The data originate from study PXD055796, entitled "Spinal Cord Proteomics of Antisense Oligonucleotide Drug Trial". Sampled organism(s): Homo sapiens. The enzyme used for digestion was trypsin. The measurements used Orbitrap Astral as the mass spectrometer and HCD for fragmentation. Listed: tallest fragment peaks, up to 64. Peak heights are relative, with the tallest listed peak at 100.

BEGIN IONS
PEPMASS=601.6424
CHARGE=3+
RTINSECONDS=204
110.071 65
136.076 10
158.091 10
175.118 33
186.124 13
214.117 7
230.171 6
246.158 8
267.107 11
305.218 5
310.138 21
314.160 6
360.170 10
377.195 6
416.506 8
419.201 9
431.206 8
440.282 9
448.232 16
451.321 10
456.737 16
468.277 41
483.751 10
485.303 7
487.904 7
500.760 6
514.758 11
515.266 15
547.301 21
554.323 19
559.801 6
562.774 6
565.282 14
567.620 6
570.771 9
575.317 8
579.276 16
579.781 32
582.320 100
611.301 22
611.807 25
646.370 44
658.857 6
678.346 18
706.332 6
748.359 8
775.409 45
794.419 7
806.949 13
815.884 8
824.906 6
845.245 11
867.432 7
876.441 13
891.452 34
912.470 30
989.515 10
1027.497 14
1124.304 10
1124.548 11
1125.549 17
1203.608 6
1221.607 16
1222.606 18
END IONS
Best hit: [TMTpro]-YNPPDHEVVAMAR 99%
Modified residues: a TMTpro tag on the N-terminus | Calculated monoisotopic mass: 1801.9106 Da | Precursor neutral mass: 1801.905 Da
Peak assignments: imm. H = 110.071 | imm. Y = 136.076 | y1-NH3+ = 158.091 | y1+ = 175.118 | y2+ = 246.158 | internal-HE = 267.107 | internal-PPD = 310.138 | y3-NH3+ = 360.170 | y3+ = 377.195 | y4-NH3+ = 431.206 | a1+ = 440.282 | y4+ = 448.232 | y8++ = 456.737 | b1+ = 468.277 | b6++ = 514.758 | y5+ = 547.301 | a2+ = 554.323 | y10++ = 562.774 | b7-NH3++ = 570.771 | b7++ = 579.276 | b2+ = 582.320 | y11++ = 611.301 | y11++ M+1 = 611.807 | y6+ = 646.370 | b9++ = 678.346 | y7+ = 775.409 | b5+ = 891.452 | y8+ = 912.470 | y9+ = 1027.497 | y10+ = 1124.548 | y11+ = 1221.607 | y11+ M+1 = 1222.606